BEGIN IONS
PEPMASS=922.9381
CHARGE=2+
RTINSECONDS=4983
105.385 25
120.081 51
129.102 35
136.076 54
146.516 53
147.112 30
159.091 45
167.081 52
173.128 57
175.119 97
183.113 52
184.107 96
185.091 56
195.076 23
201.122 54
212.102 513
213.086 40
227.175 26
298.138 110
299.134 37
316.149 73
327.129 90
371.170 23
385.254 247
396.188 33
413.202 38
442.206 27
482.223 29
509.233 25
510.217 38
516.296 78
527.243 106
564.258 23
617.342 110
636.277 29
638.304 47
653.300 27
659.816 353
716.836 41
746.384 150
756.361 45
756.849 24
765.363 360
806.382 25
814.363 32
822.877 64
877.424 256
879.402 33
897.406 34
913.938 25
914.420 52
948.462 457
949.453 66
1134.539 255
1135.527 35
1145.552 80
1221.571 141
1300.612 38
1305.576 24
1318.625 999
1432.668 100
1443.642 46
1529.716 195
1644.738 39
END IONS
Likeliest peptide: VTDPNPSWAMETMPLR 99%
Molecular formula: C80H125N21O25S2
Calculated mass: 1843.8597 Da
Bonds covered: 13 of 15
Order not shown by the fragments: V1-T2, P14-L15
Assignments: y1 at 175.12 | y3 at 385.25 | y4 at 516.30 | y5 at 617.34 | y6 at 746.38 | y7 at 877.42 | y8 at 948.46 | y9 at 1134.54 | y10 at 1221.57 | y11 at 1318.63 | y11++ at 659.82 | y12 at 1432.67 | y12++ at 716.84 | y13 at 1529.72 | y13++ at 765.36 | y14 at 1644.74 | y14++ at 822.88 | b2 at 201.12 | b3 at 316.15 | b4 at 413.20 | b5 at 527.24 | b8 at 897.41 | y11-H2O at 1300.61 | y13-H2O++ at 756.36 | y13-NH3++ at 756.85 | y14-NH3++ at 814.36 | b2-H2O at 183.11 | b3-H2O at 298.14 | b5-H2O at 509.23 | b5-NH3 at 510.22 | b8-H2O at 879.40 | a2 at 173.13 | precursor-NH3++ at 914.42 | int. PS-H2O at 167.08 | int. PN-CO at 184.11 | int. PS at 185.09 | int. PN at 212.10 | int. DP at 213.09 | int. NPS at 299.13 | int. DPN at 327.13 | int. PSW at 371.17 | int. PNPS at 396.19 | int. PSWA at 442.21 | int. PNPSWA at 653.30 | W immonium at 159.09

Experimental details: The biological material was derived from Marchantia polymorpha. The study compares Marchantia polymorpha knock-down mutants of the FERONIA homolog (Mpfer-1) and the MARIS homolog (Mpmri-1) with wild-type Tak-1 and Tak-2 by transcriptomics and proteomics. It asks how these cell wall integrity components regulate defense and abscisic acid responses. Sample details: run type: fraction series; material: thallus with rhizoids; pooled conditions: Tak-1, Tak-2, Mpfer-1, Mpmri-1; extract: strong cation exchange fractionation; fraction: SCX fraction 7. Proteins were digested with trypsin. Data were collected with HCD fragmentation on Q Exactive Plus.